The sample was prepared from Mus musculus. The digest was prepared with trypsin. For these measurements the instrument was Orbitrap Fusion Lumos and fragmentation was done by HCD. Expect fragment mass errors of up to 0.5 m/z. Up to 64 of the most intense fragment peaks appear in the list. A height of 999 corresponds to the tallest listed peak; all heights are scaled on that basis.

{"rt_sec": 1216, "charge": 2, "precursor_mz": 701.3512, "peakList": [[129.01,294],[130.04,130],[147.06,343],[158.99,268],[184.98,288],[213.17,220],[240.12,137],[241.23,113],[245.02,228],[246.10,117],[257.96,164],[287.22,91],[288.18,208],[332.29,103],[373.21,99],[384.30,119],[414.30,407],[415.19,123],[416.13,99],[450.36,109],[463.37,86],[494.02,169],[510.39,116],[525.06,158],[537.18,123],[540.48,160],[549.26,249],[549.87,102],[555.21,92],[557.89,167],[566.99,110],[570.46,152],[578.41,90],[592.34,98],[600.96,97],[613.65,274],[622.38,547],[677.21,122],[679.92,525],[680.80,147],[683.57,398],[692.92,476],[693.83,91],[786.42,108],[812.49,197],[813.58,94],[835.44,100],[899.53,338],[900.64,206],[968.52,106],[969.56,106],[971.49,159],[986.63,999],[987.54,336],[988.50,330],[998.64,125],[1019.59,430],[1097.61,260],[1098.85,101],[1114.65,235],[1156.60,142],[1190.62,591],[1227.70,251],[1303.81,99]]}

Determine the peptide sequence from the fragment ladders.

The precursor appears at m/z 701.3512 with charge 2+; its neutral mass is 1400.688 Da.

y series, read from the C-terminus, starting from water plus a proton (19.018):
y1 147.06: +128.04 = K/Q
y(n) 414.30: +267.24 = an unassigned stretch
y(n) 570.46: +156.16 = R
y(n) 683.57: +113.11 = L/I
y(n) 812.49: +128.92 = E
y(n) 899.53: +87.04 = S
y(n) 986.63: +87.10 = S
y(n) 1114.65: +128.02 = K/Q
What is left from the last y ion to MH+: 287.05 = a mass that would fit M + R, or T + W

b-ion series, N-terminus onward, starting at 1.007 (a proton):
b(n) 158.99: +157.98 = a mass that would fit A + S, or G + T
b(n) 288.18: +129.19 = E
b(n) 416.13: +127.95 = K/Q
b(n) 1156.60: +740.47 = an unassigned stretch
Remaining mass between the last b ion and MH+ - H2O: 227.08 = a mass that would fit A + R, or K/Q + V, or L/I + N

Joining the ladders at b 1156.60 and y 414.30: 168.20 = a mass that would fit A + P
Joining the ladders at b 1156.60 and y 147.06: 99.04 = V

Sequence with mass gaps: <157.98>E(K/Q)SSELR<168.20>V(K/Q). L is written for L/I.

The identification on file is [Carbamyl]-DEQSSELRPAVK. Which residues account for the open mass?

[Carbamyl]-D accounts for the 157.98 gap (calc. 158.033).
PA accounts for the 168.20 gap (calc. 168.090).
Whole peptide: calculated 1400.690 Da, measured 1400.688.

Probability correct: 85%
Interpreted peaks: y1 147.06; b1 158.99; b2 288.18; y4 414.30; y4 M+1 415.19; b3 416.13; y8^2 450.36; y9^2 494.02; y10^2 557.89; y5 570.46; y11^2 622.38; y6 683.57; y7 812.49; y7 M+1 813.58; y8 899.53; y8 M+1 900.64; y9-17 969.56; b8-17 971.49; y9 986.63; y9 M+1 987.54; y10-17 1097.61; y10 1114.65; b10 1156.60